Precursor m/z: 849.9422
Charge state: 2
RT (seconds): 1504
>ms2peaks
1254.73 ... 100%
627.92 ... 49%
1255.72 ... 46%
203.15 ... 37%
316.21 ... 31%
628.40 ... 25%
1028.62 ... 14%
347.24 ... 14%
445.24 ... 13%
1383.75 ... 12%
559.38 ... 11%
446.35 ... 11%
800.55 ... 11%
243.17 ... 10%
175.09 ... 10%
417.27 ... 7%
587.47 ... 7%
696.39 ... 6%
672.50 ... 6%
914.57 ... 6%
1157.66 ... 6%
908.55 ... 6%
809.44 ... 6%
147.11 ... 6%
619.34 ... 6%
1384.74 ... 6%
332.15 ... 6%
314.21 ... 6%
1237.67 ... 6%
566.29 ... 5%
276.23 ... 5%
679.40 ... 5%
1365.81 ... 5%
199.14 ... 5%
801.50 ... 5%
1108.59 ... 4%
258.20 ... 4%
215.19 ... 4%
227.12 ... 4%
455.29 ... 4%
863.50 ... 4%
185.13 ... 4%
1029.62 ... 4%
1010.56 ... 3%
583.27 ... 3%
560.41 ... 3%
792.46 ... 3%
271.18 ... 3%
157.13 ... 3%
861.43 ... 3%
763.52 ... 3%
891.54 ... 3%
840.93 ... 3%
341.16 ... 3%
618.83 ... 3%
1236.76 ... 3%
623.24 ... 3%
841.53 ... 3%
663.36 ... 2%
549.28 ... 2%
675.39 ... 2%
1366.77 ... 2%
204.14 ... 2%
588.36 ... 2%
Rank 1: MAIEPENNGAIIVAEK
Assignment confidence: 0.99
Chemical formula: C73H123N19O25S; Error: +2.4 ppm; Matched intensity: 73%; Bonds covered: 13 of 15; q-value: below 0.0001; Source protein: Biotin--acetyl-CoA-carboxylase ligase (Nmar_0984, A9A3E8); Organism: Nitrosopumilus maritimus; Observed mass: 1697.870 Da
Peak identities: 1254.73 = y12, 627.92 = y12^2+, 1255.72 = y12 iso1, 203.15 = b2, 316.21 = b3, 1028.62 = y10, 347.24 = y3, 445.24 = b4, 1383.75 = y13, 559.38 = y5, 446.35 = y4, 800.55 = y8, 175.09 = a2, 417.27 = a4, 672.50 = y6, 914.57 = y9, 1157.66 = y11, 147.11 = y1, 1384.74 = y13 iso1, 1237.67 = y12-NH3, 276.23 = y2, 1365.81 = y13-H2O, 801.50 = y8 iso1, 258.20 = y2-H2O, 185.13 = b2-H2O, 1029.62 = y10 iso1, 560.41 = y5 iso1, 840.93 = p-H2O^2+

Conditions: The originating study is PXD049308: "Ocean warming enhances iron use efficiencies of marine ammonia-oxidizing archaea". Derived from Nitrosopumilus maritimus SCM1. Conditions of this sample: strain: SCM1; material: whole cells; medium: trace metal clean medium with 1 mM ammonia. Protease for the digest: trypsin. Instrument for these spectra: Orbitrap Fusion. Low-resolution MS/MS; allow 0.5 m/z on fragment masses.